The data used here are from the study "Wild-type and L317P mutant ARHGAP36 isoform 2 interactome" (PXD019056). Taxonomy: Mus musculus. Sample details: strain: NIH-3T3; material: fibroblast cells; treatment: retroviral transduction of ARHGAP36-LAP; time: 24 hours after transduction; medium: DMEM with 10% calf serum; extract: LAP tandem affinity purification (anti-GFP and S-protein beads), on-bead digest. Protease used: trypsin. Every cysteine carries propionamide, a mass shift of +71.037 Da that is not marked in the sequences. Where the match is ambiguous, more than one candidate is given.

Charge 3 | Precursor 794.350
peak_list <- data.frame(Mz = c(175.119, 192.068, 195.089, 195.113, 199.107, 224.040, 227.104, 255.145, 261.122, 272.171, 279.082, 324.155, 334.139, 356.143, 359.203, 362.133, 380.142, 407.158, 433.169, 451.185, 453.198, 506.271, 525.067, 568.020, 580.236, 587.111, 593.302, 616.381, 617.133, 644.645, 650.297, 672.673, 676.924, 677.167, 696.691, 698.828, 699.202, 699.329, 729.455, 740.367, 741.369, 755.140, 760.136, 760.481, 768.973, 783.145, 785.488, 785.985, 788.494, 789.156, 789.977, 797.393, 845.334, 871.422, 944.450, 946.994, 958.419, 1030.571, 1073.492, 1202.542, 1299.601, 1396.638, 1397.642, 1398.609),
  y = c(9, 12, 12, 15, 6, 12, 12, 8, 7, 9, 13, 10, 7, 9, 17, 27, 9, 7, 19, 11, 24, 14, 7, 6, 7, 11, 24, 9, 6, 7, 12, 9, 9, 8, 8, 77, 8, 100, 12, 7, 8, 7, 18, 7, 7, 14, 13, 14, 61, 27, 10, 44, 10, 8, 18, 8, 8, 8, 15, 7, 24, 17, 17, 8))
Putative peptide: ESYAFDGSQPPEEFGFSFSPR
Conf.: high, 99%
PTMs: none
Elemental formula: C109H145N25O36
Calculated mass: 2380.0284 Da
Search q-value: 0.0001
From protein: HCLS1-associated protein X-1 (Hax1, O35387)
Protein positions: 51-71
Order not shown by the fragments: E1-Y3, F5-Q9
Ions assigned: 175.12 y1, 255.15 y2-NH3, 272.17 y2, 324.16 internal PPE, 334.14 internal AFD, 356.14 internal PEE, 359.20 y3, 362.13 b3-H2O, 380.14 b3, 407.16 internal FDGS, 433.17 b4-H2O, 451.19 b4, 453.20 internal PPEE, 506.27 y4, 580.24 b5-H2O, 593.30 y5, 650.30 y11(2+), 698.83 y12(2+), 699.33 y12(2+) isotope, 740.37 y6, 797.39 y7, 944.45 y8, 1073.49 y9, 1202.54 y10, 1299.60 y11, 1396.64 y12, 1397.64 y12 isotope